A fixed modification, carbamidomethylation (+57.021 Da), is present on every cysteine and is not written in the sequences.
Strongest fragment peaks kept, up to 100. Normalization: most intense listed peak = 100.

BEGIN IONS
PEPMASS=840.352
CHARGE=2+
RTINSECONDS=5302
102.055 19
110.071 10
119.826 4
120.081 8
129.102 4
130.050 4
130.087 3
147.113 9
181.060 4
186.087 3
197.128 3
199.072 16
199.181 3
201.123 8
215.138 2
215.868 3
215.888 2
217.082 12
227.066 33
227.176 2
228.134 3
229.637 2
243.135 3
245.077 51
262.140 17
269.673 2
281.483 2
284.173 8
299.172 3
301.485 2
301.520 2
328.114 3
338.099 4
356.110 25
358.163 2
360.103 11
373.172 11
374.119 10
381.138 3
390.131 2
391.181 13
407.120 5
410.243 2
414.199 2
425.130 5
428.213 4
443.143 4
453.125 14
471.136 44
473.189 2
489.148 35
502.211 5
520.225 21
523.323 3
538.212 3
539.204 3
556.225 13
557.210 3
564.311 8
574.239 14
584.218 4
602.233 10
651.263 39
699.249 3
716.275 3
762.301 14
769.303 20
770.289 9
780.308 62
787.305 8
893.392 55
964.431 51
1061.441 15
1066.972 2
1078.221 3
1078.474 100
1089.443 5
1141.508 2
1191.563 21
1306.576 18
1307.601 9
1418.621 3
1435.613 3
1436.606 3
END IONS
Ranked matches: {"EDEDINAIEMEEDK": "very strong, 99%"}
Mods: none | Formula: C67H106N16O32S | Share of listed intensity explained: 82% | Precursor neutral mass: 1678.689 Da
Fragment assignments: 102.055 a1; 129.102 y1-H2O; 130.087 y1-NH3; 147.113 y1; 186.087 internal NA; 215.138 internal IE-CO; 217.082 a2; 227.066 b2-H2O; 228.134 internal IN; 243.135 internal IE; 245.077 b2; 262.140 y2; 299.172 internal INA; 356.110 b3-H2O; 358.163 internal EDI; 360.103 internal DED; 373.172 y3-H2O; 374.119 b3; 390.131 internal EME; 391.181 y3; 414.199 internal DINA; 428.213 internal NAIE; 471.136 b4-H2O; 473.189 internal DEDI; 489.148 b4; 502.211 y4-H2O; 520.225 y4; 574.239 a5; 584.218 b5-H2O; 602.233 b5; 651.263 y5; 699.249 b6-NH3; 716.275 b6; 762.301 y6-H2O; 769.303 b7-H2O; 770.289 b7-NH3; 780.308 y6; 787.305 b7; 893.392 y7; 964.431 y8; 1061.441 y9-NH3; 1078.474 y9; 1191.563 y10; 1306.576 y11; 1435.613 y12; 1436.606 y12 13C

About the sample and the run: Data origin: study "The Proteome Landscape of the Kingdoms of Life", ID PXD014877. Sample details: organism: Gallus gallus; fraction: high-pH fraction 7. Peptides were produced with trypsin as the protease. Mass spectrometer Q Exactive, fragmentation HCD.